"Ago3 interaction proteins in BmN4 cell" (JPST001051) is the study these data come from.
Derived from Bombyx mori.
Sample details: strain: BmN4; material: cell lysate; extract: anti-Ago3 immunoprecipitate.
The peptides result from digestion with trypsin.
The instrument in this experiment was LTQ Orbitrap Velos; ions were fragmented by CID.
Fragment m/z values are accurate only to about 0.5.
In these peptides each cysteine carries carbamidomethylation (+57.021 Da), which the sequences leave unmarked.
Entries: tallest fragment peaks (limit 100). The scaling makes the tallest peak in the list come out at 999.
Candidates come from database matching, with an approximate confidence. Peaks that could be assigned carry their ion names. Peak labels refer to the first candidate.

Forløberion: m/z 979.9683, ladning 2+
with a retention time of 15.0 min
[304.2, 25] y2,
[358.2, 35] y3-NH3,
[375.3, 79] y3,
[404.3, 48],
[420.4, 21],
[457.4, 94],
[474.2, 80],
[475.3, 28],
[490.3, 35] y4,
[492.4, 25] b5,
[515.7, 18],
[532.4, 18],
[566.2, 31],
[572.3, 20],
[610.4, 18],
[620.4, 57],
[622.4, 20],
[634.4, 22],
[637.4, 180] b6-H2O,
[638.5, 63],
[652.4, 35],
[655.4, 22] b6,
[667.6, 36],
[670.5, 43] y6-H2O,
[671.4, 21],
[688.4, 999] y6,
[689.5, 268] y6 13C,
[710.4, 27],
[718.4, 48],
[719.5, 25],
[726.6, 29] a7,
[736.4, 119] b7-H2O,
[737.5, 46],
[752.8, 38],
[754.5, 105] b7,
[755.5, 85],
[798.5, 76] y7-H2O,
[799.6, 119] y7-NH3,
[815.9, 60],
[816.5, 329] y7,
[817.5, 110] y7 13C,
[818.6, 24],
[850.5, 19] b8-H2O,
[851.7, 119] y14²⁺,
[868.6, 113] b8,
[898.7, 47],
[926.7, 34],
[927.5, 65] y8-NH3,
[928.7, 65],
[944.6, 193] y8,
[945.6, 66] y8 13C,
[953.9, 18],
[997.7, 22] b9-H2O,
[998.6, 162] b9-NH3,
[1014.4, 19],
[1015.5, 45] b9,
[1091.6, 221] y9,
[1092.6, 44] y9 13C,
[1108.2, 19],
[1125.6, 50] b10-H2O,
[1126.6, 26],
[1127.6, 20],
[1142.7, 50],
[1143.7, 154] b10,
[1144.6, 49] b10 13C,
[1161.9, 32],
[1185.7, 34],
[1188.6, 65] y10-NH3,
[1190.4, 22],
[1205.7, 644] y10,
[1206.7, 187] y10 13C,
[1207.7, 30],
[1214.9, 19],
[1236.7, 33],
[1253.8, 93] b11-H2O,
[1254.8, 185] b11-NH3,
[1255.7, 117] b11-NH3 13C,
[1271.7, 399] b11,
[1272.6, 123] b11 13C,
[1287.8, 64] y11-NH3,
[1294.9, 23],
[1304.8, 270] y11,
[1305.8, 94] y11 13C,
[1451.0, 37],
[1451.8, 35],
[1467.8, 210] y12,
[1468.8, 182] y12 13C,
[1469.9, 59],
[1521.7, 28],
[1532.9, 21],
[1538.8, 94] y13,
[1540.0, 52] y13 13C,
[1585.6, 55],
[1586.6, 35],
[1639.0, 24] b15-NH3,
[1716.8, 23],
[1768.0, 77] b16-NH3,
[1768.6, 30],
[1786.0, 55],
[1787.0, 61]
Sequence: SLGYAYVNFQQPTDAER (confident, 99%)
Modifications: none; Molecular formula: C87H127N23O29; Monoisotopic mass: 1957.9170 Da; Backbone bonds with an ion: 12 of 16; Observed mass: 1957.922 Da